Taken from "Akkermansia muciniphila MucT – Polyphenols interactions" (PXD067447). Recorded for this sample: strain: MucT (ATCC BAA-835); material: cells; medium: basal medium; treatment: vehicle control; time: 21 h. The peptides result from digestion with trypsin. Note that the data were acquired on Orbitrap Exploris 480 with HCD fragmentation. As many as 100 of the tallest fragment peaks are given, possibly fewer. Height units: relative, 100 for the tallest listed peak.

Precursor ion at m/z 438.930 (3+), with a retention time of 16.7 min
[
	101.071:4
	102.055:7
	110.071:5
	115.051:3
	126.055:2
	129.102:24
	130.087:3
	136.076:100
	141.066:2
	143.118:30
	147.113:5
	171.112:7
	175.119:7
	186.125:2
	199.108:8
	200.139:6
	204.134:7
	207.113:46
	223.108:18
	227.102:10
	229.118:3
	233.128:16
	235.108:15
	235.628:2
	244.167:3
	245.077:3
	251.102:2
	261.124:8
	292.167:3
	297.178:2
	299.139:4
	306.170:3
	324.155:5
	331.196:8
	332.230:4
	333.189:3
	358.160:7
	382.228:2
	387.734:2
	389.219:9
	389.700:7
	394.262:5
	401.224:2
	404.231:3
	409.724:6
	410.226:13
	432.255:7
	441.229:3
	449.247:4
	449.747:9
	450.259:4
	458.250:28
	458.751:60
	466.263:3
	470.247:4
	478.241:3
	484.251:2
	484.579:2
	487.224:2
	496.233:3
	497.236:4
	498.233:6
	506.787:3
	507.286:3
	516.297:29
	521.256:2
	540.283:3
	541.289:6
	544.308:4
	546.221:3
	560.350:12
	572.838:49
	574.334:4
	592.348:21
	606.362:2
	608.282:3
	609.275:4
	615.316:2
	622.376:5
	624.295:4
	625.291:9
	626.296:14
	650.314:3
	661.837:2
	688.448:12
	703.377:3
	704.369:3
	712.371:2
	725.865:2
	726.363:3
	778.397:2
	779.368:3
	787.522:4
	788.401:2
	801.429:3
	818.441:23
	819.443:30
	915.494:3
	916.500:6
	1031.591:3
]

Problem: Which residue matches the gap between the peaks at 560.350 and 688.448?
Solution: The gap amounts to 128.098; the matching residue is lysine (K) at residue mass 128.095.

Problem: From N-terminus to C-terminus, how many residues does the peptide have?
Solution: The peptide has 12 residues.

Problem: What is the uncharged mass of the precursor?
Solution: From (m/z − 1.00728) × 3 we get 1313.768 Da.

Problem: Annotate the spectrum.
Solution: 175.119 = y1, 432.255 = y4, 560.350 = y5, 688.448 = y6, 787.522 = y7, 394.262 = y7++, 1031.591 = y9, 516.297 = y9++, 572.838 = y10++, 382.228 = y10+++, 622.376 = y11++, 171.112 = b2, 507.286 = y9-H2O++, 143.118 = a2, 102.055 = immonium E

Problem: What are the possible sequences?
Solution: AVIDEVKKSGLR, near certain
Further peaks fit a co-eluting peptide: AYYPPEPYKGK, 3+, precursor 438.22. Ions: 147.113 = y1, 204.134 = y2, 235.108 = b2, 332.230 = y3, 592.348 = y5, 818.441 = y7, 915.494 = y8